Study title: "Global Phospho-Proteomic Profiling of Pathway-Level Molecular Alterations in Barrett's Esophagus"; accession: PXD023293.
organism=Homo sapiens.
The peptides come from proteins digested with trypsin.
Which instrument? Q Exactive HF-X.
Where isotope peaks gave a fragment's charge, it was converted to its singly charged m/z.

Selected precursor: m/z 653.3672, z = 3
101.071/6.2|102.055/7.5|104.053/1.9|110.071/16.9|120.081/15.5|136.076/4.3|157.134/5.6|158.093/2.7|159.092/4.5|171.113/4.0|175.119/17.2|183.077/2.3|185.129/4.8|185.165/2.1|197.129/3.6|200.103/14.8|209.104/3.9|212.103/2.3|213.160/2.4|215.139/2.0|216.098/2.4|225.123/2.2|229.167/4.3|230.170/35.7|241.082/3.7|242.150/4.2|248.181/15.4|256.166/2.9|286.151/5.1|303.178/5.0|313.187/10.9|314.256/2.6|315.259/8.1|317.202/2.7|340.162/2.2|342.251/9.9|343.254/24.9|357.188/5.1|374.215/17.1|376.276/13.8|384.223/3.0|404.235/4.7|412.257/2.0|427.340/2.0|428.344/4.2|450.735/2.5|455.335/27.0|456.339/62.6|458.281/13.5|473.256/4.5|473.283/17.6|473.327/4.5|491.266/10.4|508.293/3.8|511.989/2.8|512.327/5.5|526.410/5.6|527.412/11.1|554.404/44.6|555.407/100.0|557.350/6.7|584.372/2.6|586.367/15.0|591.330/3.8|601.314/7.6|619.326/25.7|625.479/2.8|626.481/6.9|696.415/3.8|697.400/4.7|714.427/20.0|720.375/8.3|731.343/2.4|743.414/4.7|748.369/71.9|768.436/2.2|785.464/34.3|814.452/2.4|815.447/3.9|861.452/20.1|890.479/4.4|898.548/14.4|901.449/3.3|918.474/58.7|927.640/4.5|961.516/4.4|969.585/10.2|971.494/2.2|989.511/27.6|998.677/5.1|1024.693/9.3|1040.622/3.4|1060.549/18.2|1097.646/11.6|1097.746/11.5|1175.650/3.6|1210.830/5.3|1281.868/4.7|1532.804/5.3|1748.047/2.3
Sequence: (+229.16)-SSSQELGAALAQLVAQR (99%)
Elemental formula: C80[13C]4H145N24[15N]O28; Calculated mass: 1957.0795 Da; Error: +0.1 ppm; Matched intensity: 53%; Backbone bonds with an ion: 16 of 16; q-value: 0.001; Species: Homo sapiens; Measured neutral mass: 1957.080 Da
Fragment ions:
101.07,imm. Q
102.06,imm. E
157.13,int. AL-CO
158.09,y1-NH3
171.11,int. LG
175.12,y1
185.13,int. AL
185.17,int. LV-CO
200.10,int. AQ
213.16,int. LV
216.10,int. SQ
230.17,tag ion
242.15,int. QL
256.17,int. AAL
286.15,y2-NH3
303.18,y2
313.19,int. LAQ
317.20,b1
357.19,y3-NH3
374.22,y3
384.22,int. ALAQ
404.24,b2
412.26,int. AQLV
473.26,b3-H2O
473.28,y4
491.27,b3
586.37,y5
591.33,a4
601.31,b4-H2O
619.33,b4
697.40,y6-NH3
714.43,y6
720.38,a5
731.34,b5-NH3
748.37,b5
768.44,y7-NH3
785.46,y7
861.45,b6
890.48,a7
898.55,y8
901.45,b7-NH3
918.47,b7
961.52,a8
969.59,y9
971.49,b8-H2O
989.51,b8
1040.62,y10
1060.55,b9
1097.65,y11